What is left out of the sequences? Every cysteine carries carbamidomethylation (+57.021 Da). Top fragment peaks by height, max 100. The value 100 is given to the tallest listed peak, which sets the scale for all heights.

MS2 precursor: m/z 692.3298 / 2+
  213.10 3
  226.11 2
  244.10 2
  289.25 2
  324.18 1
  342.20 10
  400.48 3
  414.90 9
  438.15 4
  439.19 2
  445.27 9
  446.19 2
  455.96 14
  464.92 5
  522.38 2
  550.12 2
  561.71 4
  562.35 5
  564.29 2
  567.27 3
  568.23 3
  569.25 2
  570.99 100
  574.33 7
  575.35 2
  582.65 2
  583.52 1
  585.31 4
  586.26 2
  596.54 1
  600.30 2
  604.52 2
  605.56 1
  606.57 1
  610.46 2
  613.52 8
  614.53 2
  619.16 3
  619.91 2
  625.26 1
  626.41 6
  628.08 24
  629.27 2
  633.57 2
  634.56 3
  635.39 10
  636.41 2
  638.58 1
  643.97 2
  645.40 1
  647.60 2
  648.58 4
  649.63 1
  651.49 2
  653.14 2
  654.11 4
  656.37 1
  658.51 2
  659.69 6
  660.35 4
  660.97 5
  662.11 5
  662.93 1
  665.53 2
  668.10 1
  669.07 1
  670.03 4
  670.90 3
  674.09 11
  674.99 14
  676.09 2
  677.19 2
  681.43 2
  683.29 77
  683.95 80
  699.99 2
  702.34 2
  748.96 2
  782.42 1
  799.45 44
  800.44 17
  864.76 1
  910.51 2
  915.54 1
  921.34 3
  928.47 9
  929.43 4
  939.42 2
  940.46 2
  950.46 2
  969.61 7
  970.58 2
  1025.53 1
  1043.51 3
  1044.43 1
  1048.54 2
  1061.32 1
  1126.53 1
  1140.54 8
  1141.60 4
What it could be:
  ENPDEPKEGVNR (very high)
Modified residues: none; Chemical formula: C56H90N18O23; Mass error: +1.8 ppm; Share of listed intensity explained: 54%; Cleavage: one end was not made by the enzyme
Fragment ions: 445.27 is y4, 574.33 is y5, 799.45 is y7, 928.47 is y8, 1043.51 is y9, 522.38 is y9++, 1140.54 is y10, 570.99 is y10++, 628.08 is y11++, 585.31 is b5, 939.42 is b8, 455.96 is y8-H2O++, 226.11 is b2-H2O, 438.15 is b4-H2O, 567.27 is b5-H2O, 568.23 is b5-NH3, 921.34 is b8-H2O, 683.29 is precursor-H2O++, 446.19 is y4 isotope, 575.35 is y5 isotope, 586.26 is b5 isotope, 800.44 is y7 isotope, 929.43 is y8 isotope, 940.46 is b8 isotope, 1044.43 is y9 isotope, 1141.60 is y10 isotope

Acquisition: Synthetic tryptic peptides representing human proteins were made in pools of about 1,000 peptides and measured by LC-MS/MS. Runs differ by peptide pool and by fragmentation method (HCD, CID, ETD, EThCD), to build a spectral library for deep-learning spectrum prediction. Conditions of this sample: run type: standard; material: synthetic tryptic peptide pool. Mass spectrometer Orbitrap Fusion ETD, fragmentation CID. MS2 resolution: low (0.5 m/z tolerance). Origin: chemical peptide synthesis.